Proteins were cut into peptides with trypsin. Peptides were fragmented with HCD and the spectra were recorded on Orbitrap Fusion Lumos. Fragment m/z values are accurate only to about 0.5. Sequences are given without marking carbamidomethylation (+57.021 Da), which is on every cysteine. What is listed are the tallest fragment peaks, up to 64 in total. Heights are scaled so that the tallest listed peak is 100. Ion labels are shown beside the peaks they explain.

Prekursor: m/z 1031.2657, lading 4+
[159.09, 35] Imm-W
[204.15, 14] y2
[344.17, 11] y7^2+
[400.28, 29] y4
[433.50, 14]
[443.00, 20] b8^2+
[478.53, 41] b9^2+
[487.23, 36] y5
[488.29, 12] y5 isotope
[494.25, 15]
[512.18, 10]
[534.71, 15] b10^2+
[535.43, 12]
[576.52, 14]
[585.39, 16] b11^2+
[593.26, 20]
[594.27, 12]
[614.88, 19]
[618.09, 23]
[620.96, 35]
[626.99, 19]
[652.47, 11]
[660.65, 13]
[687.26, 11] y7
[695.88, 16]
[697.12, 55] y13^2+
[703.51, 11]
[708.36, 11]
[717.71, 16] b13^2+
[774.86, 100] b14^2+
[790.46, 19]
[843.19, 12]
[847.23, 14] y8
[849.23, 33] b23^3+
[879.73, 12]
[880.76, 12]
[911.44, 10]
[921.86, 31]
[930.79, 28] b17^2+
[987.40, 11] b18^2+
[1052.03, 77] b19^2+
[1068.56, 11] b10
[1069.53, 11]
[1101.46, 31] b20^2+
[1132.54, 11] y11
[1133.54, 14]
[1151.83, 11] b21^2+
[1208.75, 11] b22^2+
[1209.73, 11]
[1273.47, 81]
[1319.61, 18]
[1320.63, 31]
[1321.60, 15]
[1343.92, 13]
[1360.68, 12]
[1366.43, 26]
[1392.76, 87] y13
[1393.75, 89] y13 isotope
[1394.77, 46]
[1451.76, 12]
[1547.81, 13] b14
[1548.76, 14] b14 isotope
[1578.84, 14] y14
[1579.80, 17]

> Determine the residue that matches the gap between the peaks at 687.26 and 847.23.
Subtraction gives 159.97, which matches the residue mass of cysteine (C) with carbamidomethylation (160.03).

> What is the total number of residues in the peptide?
Length: 37 residues.

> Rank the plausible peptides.
* RVFSVGTHAITTYNPNTLEVTNQWPYGDICSISPVGK | confident, 99%

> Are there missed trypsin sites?
The chain stayed uncut after R1, which makes 1.

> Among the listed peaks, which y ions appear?
y2, y4, y5, y7, y8, y11, y13 and y14.

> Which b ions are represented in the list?
b8, b9, b10, b11, b13, b14, b17, b18, b19, b20, b21, b22 and b23.